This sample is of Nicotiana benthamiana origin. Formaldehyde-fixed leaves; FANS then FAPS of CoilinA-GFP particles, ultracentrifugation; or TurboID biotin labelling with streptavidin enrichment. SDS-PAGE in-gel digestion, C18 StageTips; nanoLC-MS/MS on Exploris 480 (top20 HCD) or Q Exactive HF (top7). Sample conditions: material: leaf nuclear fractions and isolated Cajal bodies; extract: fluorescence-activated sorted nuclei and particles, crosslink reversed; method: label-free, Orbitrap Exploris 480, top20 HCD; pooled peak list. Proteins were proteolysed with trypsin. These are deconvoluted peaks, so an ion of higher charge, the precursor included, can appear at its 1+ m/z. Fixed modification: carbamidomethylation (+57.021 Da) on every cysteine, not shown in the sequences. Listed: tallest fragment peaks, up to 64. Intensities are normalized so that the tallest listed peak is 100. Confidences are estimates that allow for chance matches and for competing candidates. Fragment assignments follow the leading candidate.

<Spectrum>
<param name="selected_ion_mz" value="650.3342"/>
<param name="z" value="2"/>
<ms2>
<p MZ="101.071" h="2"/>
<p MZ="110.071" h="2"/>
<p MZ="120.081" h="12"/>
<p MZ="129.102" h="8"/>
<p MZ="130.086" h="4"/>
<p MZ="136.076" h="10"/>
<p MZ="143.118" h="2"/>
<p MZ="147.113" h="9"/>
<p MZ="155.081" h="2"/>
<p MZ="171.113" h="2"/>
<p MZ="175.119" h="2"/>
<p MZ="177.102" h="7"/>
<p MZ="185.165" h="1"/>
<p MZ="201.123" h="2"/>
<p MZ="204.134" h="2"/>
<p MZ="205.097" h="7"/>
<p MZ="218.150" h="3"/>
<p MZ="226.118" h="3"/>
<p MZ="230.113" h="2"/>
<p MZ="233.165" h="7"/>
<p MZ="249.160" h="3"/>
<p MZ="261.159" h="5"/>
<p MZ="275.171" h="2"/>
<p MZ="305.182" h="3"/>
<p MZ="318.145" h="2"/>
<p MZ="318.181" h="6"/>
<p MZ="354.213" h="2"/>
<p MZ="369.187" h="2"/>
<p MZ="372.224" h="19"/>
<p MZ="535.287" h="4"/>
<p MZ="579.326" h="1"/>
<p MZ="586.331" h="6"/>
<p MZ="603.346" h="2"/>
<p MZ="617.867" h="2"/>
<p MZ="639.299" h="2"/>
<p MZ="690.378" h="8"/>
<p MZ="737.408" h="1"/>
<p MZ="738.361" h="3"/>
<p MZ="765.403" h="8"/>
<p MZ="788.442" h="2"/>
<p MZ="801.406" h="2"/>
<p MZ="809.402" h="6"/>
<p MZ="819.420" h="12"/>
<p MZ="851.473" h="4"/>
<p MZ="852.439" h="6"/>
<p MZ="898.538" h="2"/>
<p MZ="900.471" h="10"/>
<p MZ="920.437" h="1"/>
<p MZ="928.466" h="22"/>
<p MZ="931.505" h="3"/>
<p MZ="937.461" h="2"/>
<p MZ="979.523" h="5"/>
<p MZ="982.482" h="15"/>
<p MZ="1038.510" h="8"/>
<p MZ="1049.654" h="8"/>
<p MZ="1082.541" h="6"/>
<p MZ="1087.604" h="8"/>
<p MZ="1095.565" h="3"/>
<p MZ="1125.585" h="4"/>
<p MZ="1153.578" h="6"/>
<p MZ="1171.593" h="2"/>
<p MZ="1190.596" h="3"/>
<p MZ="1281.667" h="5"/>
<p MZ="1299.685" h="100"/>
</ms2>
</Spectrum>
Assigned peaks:
147.113 → y1 +K
204.134 → y2 +G
305.182 → y3 +T
603.346 → y6 +ANL
690.378 → y7 +S
819.420 → y8 +E
982.482 → y9 +Y
1095.565 → y10 +L
205.097 → b2 +GF
318.181 → b3 +L
129.102 → y1-H2O
130.086 → y1-NH3
801.406 → y8-H2O
177.102 → a2
120.081 → F immonium
136.076 → Y immonium
ID: GFLYESANLTGK [very strong, 99%]
Modifications: none
Chemical formula: C59H90N14O19
Error: +2.4 ppm
Matched intensity: 26%
Backbone bonds with an ion: 8 of 11
Residues the ladder does not order: G1-F2, A7-L9